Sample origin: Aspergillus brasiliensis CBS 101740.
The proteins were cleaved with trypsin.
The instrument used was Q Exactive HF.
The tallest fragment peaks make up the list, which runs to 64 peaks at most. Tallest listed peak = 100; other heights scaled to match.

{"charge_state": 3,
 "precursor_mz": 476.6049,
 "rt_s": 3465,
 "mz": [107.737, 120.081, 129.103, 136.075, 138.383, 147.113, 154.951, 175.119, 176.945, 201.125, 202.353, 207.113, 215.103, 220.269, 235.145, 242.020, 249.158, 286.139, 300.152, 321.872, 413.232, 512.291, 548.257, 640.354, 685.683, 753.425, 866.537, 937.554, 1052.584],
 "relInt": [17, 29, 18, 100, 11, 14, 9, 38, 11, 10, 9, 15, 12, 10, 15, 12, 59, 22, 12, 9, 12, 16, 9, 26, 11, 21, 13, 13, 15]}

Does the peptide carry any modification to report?
None to report.

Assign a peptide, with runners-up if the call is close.
LYVDALLQVHTR (0.99)

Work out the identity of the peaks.
immonium Y = 136.075; y1 = 175.119; y3^2 = 207.113; int VD = 215.103; a2 = 249.158; int VDA = 286.139; y3 = 413.232; y4 = 512.291; y5 = 640.354; y6 = 753.425; y7 = 866.537; y8 = 937.554; y9 = 1052.584

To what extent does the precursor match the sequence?
The calculated m/z is 476.6050, so the error is -0.3 ppm.

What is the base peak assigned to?
The m/z 136.075 peak is immonium Y, meaning the immonium ion of tyrosine.

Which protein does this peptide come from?
Cullin-1 (ASPBRDRAFT_194556, A0A1L9UPP8), residues 353 to 364.

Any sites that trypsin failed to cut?
None were missed.